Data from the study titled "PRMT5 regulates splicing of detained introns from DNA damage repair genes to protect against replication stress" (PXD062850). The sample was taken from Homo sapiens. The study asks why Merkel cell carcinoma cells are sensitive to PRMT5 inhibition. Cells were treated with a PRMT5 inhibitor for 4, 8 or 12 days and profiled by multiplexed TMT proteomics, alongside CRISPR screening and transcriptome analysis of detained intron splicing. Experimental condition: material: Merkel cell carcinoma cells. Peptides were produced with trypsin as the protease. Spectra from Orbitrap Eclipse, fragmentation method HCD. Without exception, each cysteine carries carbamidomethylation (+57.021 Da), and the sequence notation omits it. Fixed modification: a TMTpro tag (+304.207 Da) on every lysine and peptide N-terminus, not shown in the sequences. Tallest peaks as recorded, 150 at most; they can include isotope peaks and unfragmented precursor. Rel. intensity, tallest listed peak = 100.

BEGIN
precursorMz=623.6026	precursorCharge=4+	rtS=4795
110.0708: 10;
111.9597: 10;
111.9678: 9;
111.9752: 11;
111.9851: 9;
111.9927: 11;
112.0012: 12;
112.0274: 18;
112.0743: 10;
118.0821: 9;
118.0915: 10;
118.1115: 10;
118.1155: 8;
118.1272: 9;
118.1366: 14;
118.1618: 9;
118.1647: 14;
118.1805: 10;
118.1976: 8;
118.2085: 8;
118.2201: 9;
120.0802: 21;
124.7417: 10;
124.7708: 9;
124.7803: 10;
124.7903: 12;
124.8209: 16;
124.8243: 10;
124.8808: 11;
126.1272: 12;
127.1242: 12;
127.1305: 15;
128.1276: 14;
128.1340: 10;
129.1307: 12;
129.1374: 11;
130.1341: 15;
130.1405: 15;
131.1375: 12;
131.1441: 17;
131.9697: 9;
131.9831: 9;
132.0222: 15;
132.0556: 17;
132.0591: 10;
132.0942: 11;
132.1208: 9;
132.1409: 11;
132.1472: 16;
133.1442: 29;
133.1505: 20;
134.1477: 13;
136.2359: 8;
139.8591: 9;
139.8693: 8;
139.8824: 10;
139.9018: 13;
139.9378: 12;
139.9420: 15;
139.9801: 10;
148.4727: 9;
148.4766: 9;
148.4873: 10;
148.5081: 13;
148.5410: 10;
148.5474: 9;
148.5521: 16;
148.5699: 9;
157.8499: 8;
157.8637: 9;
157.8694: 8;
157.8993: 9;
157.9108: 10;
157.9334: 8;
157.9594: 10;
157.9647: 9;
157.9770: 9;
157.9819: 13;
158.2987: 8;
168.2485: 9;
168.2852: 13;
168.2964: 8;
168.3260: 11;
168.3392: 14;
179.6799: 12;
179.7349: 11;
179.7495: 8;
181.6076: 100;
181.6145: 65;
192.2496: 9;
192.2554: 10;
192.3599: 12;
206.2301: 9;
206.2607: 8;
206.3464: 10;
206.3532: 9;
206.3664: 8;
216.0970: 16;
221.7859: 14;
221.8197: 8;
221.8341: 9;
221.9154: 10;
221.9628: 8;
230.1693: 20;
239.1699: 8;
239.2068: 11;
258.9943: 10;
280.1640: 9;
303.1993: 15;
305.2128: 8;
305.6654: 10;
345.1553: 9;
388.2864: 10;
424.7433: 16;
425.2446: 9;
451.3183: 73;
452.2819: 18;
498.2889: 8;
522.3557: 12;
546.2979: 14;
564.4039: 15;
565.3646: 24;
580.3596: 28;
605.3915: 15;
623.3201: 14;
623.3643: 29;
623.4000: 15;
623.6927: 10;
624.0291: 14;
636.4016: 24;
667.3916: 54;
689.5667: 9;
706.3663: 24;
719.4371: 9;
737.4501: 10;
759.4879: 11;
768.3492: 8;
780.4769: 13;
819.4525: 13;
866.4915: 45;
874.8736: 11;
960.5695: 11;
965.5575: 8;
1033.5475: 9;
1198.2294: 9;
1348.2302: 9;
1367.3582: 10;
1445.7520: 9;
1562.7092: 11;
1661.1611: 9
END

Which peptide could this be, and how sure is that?
- FLATEVSQFSPSLISEK - confident

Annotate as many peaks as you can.
* 120.0802 = immonium F
* 126.1272 = reporter ion
* 127.1242 = reporter ion
* 127.1305 = reporter ion
* 128.1276 = reporter ion
* 128.1340 = reporter ion
* 129.1307 = reporter ion
* 129.1374 = reporter ion
* 130.1341 = reporter ion
* 130.1405 = reporter ion
* 131.1375 = reporter ion
* 131.1441 = reporter ion
* 132.1409 = reporter ion
* 132.1472 = reporter ion
* 133.1442 = reporter ion
* 133.1505 = reporter ion
* 134.1477 = reporter ion
* 305.2128 = intact tag
* 451.3183 = y1+
* 452.2819 = b1+
* 498.2889 = internal-PSLIS
* 565.3646 = b2+
* 580.3596 = y2+
* 636.4016 = b3+
* 667.3916 = y3+
* 719.4371 = b4-H2O+
* 737.4501 = b4+
* 780.4769 = y4+
* 866.4915 = b5+
* 965.5575 = b6+

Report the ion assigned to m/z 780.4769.
m/z 780.4769 = y4+; the last 4 residues (ISEK), charge 1+.

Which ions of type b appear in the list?
b1, b2, b3, b4, b5 and b6.